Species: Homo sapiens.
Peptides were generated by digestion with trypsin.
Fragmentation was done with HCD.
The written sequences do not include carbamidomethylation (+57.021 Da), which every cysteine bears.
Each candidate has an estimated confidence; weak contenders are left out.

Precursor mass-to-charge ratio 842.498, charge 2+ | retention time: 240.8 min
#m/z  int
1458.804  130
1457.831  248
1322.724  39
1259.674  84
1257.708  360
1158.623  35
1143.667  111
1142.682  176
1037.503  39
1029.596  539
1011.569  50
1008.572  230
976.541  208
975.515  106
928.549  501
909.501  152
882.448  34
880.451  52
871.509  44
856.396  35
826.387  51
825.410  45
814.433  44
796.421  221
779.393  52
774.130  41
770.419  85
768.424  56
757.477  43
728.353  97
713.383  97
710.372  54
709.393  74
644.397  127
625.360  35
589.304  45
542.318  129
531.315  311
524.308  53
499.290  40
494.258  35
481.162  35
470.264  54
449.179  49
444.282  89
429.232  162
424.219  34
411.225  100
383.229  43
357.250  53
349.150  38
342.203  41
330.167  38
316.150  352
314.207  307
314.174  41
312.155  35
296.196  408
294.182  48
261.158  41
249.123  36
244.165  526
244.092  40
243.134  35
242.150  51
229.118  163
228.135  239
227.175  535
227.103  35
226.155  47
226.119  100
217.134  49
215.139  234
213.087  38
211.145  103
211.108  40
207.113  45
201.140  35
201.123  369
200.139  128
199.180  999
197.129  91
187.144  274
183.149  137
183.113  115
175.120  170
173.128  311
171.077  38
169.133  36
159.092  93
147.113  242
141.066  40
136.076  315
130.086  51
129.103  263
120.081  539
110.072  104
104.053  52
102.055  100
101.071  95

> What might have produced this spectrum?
{"LISLDLTGNLISSLPK": "confident, 99%"}

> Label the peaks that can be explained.
129.103 y1-H2O, 130.086 y1-NH3, 147.113 y1, 173.128 internal IS-CO, 183.113 internal IS-H2O, 183.149 internal LP-CO, 199.180 a2, 200.139 internal NL-CO, 201.123 internal IS, 211.145 internal LP, 226.155 y2-H2O, 227.175 b2, 228.135 internal NL, 229.118 internal LD, 244.165 y2, 296.196 b3-H2O, 312.155 internal DLT-H2O, 314.207 b3, 316.150 internal SLD, 330.167 internal DLT, 342.203 internal LDL, 357.250 y3, 429.232 internal ISLD, 444.282 y4, 524.308 b5-H2O, 531.315 y5, 542.318 b5, 644.397 y6, 757.477 y7, 909.501 b9-H2O, 928.549 y9, 1029.596 y10, 1142.682 y11, 1257.708 y12, 1457.831 y14
Further peaks fit a co-eluting peptide: TLFSNIVLSGGSTLFK, charge 2, m/z 842.47; its peaks: 215.139 b2, 294.182 y2, 709.393 y7, 796.421 y8, 1008.572 y10, 1322.724 y13